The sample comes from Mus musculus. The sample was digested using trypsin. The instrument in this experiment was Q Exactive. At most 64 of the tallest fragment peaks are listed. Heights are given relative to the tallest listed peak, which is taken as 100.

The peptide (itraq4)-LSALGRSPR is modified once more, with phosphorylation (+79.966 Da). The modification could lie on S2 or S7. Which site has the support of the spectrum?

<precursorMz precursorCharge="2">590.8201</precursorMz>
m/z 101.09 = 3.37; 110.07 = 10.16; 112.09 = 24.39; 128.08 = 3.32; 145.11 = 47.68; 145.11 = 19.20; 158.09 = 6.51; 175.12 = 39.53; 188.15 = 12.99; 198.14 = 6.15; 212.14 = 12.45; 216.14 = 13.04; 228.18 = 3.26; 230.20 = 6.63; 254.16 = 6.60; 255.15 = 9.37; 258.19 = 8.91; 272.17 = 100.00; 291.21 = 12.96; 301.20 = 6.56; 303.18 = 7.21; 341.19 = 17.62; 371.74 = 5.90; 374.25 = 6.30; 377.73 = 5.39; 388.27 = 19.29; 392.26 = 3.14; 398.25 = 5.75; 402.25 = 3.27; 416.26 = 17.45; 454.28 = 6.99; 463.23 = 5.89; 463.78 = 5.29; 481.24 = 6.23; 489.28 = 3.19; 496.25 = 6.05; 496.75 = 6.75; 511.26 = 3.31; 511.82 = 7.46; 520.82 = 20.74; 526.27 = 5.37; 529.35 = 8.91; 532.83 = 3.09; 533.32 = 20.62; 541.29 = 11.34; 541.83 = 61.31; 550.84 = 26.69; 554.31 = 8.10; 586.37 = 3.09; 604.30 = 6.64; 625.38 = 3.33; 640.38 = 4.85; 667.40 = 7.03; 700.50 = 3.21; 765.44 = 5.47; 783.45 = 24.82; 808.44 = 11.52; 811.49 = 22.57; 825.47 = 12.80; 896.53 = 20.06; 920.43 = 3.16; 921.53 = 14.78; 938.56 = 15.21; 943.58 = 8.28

The peptide is (itraq4)-LSALGRS(ph)PR, with the modification on S7. Looking at b6++ at 371.74, b3 at 416.26 and b4 at 529.35, the match is with S7, not with S2.

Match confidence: confident
Peaks accounted for:
- immonium R-NH3, 112.09
- whole tag, 145.11
- y1-NH3, 158.09
- y1, 175.12
- a1, 230.20
- y2-H2O, 254.16
- y2-NH3, 255.15
- b1, 258.19
- y2, 272.17
- y3-H3PO4, 341.19
- b6++, 371.74
- a3, 388.27
- b3-H2O, 398.25
- b3, 416.26
- b4, 529.35
- precursor-H3PO4++, 541.83
- y5-H3PO4, 554.31
- b5, 586.37
- y6-H3PO4, 667.40
- b7-H3PO4, 811.49
- y8-H3PO4, 825.47